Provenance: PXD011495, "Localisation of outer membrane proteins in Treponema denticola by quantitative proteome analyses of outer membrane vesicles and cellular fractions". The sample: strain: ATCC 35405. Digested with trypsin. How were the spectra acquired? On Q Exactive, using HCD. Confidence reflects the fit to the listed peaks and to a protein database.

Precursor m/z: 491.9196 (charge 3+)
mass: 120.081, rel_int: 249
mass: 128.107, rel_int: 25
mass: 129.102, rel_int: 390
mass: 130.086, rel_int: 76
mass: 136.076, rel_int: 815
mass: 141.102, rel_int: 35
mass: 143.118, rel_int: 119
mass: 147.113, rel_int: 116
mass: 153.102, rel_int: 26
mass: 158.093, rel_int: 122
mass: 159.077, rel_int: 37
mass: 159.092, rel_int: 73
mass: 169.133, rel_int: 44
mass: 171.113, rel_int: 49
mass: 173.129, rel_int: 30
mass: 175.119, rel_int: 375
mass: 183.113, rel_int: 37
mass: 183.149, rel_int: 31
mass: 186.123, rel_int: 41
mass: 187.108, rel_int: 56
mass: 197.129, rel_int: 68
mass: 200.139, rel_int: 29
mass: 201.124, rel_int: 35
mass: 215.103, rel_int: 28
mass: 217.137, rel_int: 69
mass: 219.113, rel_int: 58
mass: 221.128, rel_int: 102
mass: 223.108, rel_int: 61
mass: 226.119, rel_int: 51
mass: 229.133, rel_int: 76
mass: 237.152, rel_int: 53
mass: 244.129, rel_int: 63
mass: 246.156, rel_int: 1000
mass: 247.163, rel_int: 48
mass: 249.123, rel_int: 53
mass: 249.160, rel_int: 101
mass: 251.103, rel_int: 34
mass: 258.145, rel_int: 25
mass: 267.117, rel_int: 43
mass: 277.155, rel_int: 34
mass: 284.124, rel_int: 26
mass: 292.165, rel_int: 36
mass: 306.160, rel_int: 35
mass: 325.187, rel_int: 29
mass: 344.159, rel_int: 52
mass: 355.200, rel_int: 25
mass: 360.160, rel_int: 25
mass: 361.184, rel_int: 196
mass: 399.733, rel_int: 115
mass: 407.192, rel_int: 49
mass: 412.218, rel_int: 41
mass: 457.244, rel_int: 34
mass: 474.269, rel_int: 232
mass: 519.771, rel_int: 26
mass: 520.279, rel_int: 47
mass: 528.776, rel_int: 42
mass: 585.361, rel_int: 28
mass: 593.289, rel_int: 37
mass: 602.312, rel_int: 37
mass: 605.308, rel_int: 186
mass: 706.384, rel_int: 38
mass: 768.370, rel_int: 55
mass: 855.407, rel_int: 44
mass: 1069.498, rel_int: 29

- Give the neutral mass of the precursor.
  1472.737 Da, the result of (m/z minus 1.00728) times 3.

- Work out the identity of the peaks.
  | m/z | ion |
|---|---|
| 136.076 | immonium Y |
| 158.093 | y1-NH3 |
| 175.119 | y1 |
| 187.108 | VS internal |
| 215.103 | DV internal |
| 223.108 | SY-CO internal |
| 229.133 | y2-NH3 |
| 244.129 | KD internal |
| 246.156 | y2 |
| 249.160 | a2 |
| 251.103 | SY internal |
| 277.155 | b2 |
| 292.165 | YK internal |
| 344.159 | y3-NH3 |
| 360.160 | MLD internal |
| 361.184 | y3 |
| 407.192 | YKD internal |
| 457.244 | y4-NH3 |
| 474.269 | y4 |
| 520.279 | b4 |
| 602.312 | b5-NH3 |
| 605.308 | y5 |
| 706.384 | b6 |
| 768.370 | y6 |
| 855.407 | y7 |
| 1069.498 | y9 |

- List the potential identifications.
  LYKDVSYMLDAR - 99%

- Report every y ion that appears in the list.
  y1, y2, y3, y4, y5, y6, y7 and y9.

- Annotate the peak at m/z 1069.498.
  For m/z 1069.498, the assignment is y9: the last 9 residues (DVSYMLDAR), charge 1+.